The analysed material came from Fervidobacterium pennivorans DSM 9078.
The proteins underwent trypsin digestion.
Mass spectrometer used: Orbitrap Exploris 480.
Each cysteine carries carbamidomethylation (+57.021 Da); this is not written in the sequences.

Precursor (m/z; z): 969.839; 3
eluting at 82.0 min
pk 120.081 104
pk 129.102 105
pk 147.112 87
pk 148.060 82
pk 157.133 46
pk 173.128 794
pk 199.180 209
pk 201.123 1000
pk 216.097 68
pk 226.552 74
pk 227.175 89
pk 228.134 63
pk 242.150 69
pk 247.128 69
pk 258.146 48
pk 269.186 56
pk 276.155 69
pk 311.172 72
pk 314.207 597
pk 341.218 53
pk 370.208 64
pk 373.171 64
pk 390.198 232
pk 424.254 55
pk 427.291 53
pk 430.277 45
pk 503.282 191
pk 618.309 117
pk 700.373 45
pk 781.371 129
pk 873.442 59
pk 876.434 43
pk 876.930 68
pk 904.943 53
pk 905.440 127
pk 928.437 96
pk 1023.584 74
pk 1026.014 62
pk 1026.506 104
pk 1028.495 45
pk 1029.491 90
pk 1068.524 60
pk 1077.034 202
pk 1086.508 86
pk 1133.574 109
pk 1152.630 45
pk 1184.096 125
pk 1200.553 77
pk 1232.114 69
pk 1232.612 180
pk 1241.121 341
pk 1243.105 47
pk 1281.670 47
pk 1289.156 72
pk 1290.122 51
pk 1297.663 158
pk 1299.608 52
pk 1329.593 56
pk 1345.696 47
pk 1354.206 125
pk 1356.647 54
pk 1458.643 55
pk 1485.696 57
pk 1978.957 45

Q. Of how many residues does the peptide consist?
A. Length: 25 residues.

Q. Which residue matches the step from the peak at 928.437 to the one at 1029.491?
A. The spacing of 101.054 matches threonine (T), whose residue mass is 101.048.

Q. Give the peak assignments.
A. [(147.11, "y1 +K"), (276.16, "y2 +E"), (390.20, "y3 +N"), (503.28, "y4 +I"), (618.31, "y5 +D"), (781.37, "y6 +Y"), (928.44, "y7 +F"), (1029.49, "y8 +T"), (1086.51, "y9 +G"), (1200.55, "y10 +N"), (1329.59, "y11 +E"), (1458.64, "y12 +E"), (1026.51, "y17^2"), (1077.03, "y18^2 +T"), (1133.57, "y19^2 +I"), (1184.10, "y20^2 +T"), (1241.12, "y21^2 +N"), (1297.66, "y22^2 +I"), (1354.21, "y23^2 +L"), (201.12, "b2 +TV"), (314.21, "b3 +L"), (427.29, "b4 +I"), (129.10, "y1-H2O"), (258.15, "y2-H2O"), (373.17, "y3-NH3"), (1068.52, "y18-NH3^2"), (1232.11, "y21-H2O^2"), (1232.61, "y21-NH3^2"), (1289.16, "y22-NH3^2"), (1345.70, "y23-NH3^2"), (173.13, "a2"), (199.18, "internal LI-CO"), (216.10, "internal NT"), (227.18, "internal LI"), (228.13, "internal IN"), (341.22, "internal LIN"), (120.08, "imm. F")]

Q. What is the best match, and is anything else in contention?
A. TVLINTITNRPLIEENGTFYDINEK
Match confidence: secure
Looks chimeric with: AIGAGLAMGIGAIGPGIGEGNVGAHAM[Oxidation]DAIAR/3 at m/z 968.83, with b3 242.15, b5 370.21, y4 430.28, y10 1028.50